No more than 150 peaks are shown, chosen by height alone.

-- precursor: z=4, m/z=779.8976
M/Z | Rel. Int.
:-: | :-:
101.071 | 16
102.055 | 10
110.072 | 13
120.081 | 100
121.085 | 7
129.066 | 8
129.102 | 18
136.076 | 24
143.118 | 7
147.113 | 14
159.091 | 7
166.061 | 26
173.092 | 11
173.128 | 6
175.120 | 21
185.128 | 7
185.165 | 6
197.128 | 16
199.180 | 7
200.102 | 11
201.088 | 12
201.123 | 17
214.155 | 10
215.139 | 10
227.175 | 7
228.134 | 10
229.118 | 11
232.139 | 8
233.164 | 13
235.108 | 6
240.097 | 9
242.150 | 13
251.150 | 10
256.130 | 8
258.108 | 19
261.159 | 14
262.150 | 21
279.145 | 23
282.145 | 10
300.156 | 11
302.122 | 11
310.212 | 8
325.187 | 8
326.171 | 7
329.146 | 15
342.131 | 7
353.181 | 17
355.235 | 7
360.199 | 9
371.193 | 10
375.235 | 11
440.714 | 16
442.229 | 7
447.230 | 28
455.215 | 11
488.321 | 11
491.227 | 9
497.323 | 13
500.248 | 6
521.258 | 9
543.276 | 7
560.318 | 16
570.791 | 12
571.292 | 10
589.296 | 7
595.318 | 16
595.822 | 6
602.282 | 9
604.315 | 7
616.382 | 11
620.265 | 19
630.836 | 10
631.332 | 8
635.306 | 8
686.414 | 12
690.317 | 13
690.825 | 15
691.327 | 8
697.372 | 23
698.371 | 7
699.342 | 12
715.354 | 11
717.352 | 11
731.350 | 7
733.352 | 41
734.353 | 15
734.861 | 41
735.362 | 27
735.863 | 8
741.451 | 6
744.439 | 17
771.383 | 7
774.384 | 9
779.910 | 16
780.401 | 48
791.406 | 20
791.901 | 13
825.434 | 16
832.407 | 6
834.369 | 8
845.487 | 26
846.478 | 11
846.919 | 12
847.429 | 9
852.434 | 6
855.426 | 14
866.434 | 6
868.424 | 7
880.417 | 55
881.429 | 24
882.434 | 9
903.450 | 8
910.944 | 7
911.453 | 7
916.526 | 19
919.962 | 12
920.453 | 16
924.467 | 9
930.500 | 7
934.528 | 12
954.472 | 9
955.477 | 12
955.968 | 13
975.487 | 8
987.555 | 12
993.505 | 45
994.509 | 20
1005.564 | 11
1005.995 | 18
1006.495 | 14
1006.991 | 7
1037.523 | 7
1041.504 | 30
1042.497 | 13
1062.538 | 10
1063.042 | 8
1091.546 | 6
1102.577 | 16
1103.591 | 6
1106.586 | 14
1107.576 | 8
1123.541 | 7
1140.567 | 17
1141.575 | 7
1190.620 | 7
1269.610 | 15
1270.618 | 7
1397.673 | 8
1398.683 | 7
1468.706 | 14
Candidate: [Formyl]-HIPDEIFLLTAEQIAQEVSEQHLSQGR (medium, 80%)
Precursor neutral mass: 3115.561 Da
Assigned peaks: Imm-Q at 101.07, Imm-E at 102.06, Imm-H at 110.07, Imm-F at 120.08, Imm-F isotope at 121.09, b1 at 166.06, internal-TA at 173.09, internal-LS-CO at 173.13, y1 at 175.12, internal-IA at 185.13, internal-LT-H2O at 197.13, internal-LL-CO at 199.18, internal-AQ at 200.10, internal-AE at 201.09, internal-LS at 201.12, internal-QI-CO at 214.16, internal-LT at 215.14, internal-LL at 227.18, internal-EV at 229.12, y2 at 232.14, internal-IF-CO at 233.16, internal-EQ-H2O at 240.10, internal-QI at 242.15, a2 at 251.15, internal-EQ at 258.11, internal-IF at 261.16, b2 at 279.15, internal-IPD at 326.17, internal-AEQ at 329.15, internal-PDE at 342.13, internal-EQI-H2O at 353.18, y3 at 360.20, internal-EQI at 371.19, b7^2+ at 440.71, internal-AEQI at 442.23, y4 at 447.23, internal-IPDE at 455.22, b4 at 491.23, y9^2+ at 521.26, y5 at 560.32, y10^2+ at 570.79, y10^2+ isotope at 571.29, b10-H2O^2+ at 595.32, b10-H2O^2+ isotope at 595.82, internal-PDEIF at 602.28, b10^2+ at 604.32, b5 at 620.27, b11-H2O^2+ at 630.84, b11-H2O^2+ isotope at 631.33, y11^2+ at 635.31, y12-NH3^2+ at 690.83, y12-NH3^2+ isotope at 691.33, y6 at 697.37, y6 isotope at 698.37, y12^2+ at 699.34, b6 at 733.35, b6 isotope at 734.35, y13^2+ at 734.86, y13^2+ isotope at 735.36, y13^2+ 2nd isotope at 735.86, y14^2+ at 791.41, y14^2+ isotope at 791.90, y7 at 825.43, y15-NH3^2+ at 846.92, y15^2+ at 855.43, b7 at 880.42, y16-H2O^2+ at 910.94, y16-H2O^2+ isotope at 911.45, y16^2+ at 919.96, b16^2+ at 924.47, y8 at 954.47, y17^2+ at 955.48, b8-H2O at 975.49, b8 at 993.51, b8 isotope at 994.51, y18^2+ at 1006.00, y18^2+ isotope at 1006.50, y18^2+ 2nd isotope at 1006.99, y9 at 1041.50, y19^2+ at 1062.54, y19^2+ isotope at 1063.04, b9 at 1106.59, y10-NH3 at 1123.54, y10 at 1140.57, y10 isotope at 1141.58, y11 at 1269.61, y11 isotope at 1270.62, y12 at 1397.67, y12 isotope at 1398.68, y13 at 1468.71

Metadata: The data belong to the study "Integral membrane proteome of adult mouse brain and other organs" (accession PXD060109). Sample organism: Mus musculus. Conditions of this sample: genotype: wild type; material: skeletal muscle; extract: integral membrane fraction (carbonate-extracted); time: adult. Digestion was done with trypsin.